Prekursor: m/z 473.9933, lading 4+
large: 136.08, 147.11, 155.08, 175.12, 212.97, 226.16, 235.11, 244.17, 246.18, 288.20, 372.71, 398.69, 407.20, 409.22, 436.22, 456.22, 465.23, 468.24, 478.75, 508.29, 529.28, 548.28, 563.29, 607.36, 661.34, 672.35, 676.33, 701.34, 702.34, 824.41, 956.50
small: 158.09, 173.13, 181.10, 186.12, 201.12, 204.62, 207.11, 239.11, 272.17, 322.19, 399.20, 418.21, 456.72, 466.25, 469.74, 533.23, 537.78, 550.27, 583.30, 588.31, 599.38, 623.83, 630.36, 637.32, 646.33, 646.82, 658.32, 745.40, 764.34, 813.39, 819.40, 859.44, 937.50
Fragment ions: y1 at 147.11; y2 at 246.18; y6 at 661.34; y7 at 824.41; y8 at 937.50; y9++ at 537.78; y10++ at 588.31; y11++ at 623.83; y12++ at 672.35; b2 at 186.12; b4 at 436.22; b5 at 550.27; b8 at 819.40; y9-NH3++ at 529.28; b4-H2O at 418.21; b5-NH3 at 533.23; b7-NH3 at 701.34; b12-H2O++ at 658.32; prec-NH3++++ at 469.74; internal-PATH at 407.20; imm. Y at 136.08
Plausible peptides: {"KGSYNPATHIYTAQDVK": "near certain"}
Chemical formula: C84H129N23O27
Monoisotopic mass: 1891.9428 Da
Precursor mass error: +0.7 ppm
Explained intensity: 29%
Bond coverage: 11 of 16
Organism: Bos taurus
Stretches of unproven order: K1-G2, S3-Y4, T12-D15
Further peaks fit a co-eluting peptide: KSFTPDHVVYAR, charge 3, m/z 473.92; its peaks: y1 at 175.12; y3 at 409.22; y4 at 508.29; y5 at 607.36; b6 at 676.33; b7 at 813.39; y8 at 956.50

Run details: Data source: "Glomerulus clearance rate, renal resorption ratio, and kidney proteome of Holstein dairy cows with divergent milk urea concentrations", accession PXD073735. The biological source of the sample is Bos taurus. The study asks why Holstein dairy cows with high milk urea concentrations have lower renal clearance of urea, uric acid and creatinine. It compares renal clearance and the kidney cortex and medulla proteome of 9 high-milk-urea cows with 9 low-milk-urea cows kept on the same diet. Recorded for this sample: strain: German Holstein; material: kidney cortex and medulla; medium: total mixed ration, 15% crude protein. Protease used: trypsin. MS instrument: Q Exactive HF.